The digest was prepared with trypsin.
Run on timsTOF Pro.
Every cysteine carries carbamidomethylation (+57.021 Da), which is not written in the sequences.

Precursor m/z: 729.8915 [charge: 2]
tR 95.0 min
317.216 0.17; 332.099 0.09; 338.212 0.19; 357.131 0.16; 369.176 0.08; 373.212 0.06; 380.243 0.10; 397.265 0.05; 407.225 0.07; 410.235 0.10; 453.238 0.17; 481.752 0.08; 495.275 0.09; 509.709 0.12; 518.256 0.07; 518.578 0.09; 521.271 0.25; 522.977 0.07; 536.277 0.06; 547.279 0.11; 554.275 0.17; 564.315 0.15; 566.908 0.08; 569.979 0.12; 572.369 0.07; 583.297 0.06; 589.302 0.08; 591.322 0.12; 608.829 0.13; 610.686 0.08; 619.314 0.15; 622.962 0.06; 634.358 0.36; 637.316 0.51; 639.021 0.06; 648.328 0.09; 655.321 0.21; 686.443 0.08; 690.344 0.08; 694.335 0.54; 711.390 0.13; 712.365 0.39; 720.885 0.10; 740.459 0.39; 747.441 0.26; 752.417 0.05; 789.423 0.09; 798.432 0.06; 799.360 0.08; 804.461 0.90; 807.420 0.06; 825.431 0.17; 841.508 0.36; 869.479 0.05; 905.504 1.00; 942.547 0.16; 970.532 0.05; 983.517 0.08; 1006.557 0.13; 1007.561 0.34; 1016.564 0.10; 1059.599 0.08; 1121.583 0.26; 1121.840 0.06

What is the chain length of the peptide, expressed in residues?
Number of residues: 14.

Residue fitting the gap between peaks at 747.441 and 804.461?
Gap of 57.020 observed, consistent with residue mass 57.021 for glycine (G).

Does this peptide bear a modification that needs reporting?
Yes, the following: cyclisation to pyroglutamate on the N-terminus and oxidation on M11.

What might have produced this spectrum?
(-17.03)-QILDTTGLLGM(+15.99)IGK (high, 99%)

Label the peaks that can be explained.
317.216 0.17 y3; 332.099 0.09 n/a; 338.212 0.19 b3; 357.131 0.16 n/a; 369.176 0.08 n/a; 373.212 0.06 n/a; 380.243 0.10 n/a; 397.265 0.05 n/a; 407.225 0.07 n/a; 410.235 0.10 n/a; 453.238 0.17 b4; 481.752 0.08 n/a; 495.275 0.09 y10-NH3++; 509.709 0.12 n/a; 518.256 0.07 n/a; 518.578 0.09 n/a; 521.271 0.25 y5; 522.977 0.07 n/a; 536.277 0.06 b5-H2O; 547.279 0.11 n/a; 554.275 0.17 b5; 564.315 0.15 n/a; 566.908 0.08 n/a; 569.979 0.12 n/a; 572.369 0.07 n/a; 583.297 0.06 n/a; 589.302 0.08 n/a; 591.322 0.12 n/a; 608.829 0.13 y12-H2O++; 610.686 0.08 n/a; 619.314 0.15 n/a; 622.962 0.06 n/a; 634.358 0.36 y6; 637.316 0.51 b6-H2O; 639.021 0.06 n/a; 648.328 0.09 n/a; 655.321 0.21 b6; 686.443 0.08 n/a; 690.344 0.08 n/a; 694.335 0.54 b7-H2O; 711.390 0.13 n/a; 712.365 0.39 n/a; 720.885 0.10 parent-H2O++; 740.459 0.39 y8-CH4SO; 747.441 0.26 y7; 752.417 0.05 n/a; 789.423 0.09 n/a; 798.432 0.06 n/a; 799.360 0.08 n/a; 804.461 0.90 y8; 807.420 0.06 b8-H2O; 825.431 0.17 b8; 841.508 0.36 y9-CH4SO; 869.479 0.05 n/a; 905.504 1.00 y9; 942.547 0.16 n/a; 970.532 0.05 n/a; 983.517 0.08 n/a; 1006.557 0.13 y10; 1007.561 0.34 n/a; 1016.564 0.10 n/a; 1059.599 0.08 n/a; 1121.583 0.26 y11; 1121.840 0.06 n/a

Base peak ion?
The ion observed at m/z 905.504 is y9. It represents the last 9 residues (TGLLGMIGK), charge 1+.

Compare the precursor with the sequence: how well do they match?
Compared with the calculated m/z (729.8973), the error amounts to -7.9 ppm.

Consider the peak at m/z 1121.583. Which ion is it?
m/z 1121.583 is labelled y11, which refers to the last 11 residues (DTTGLLGMIGK), charge 1+.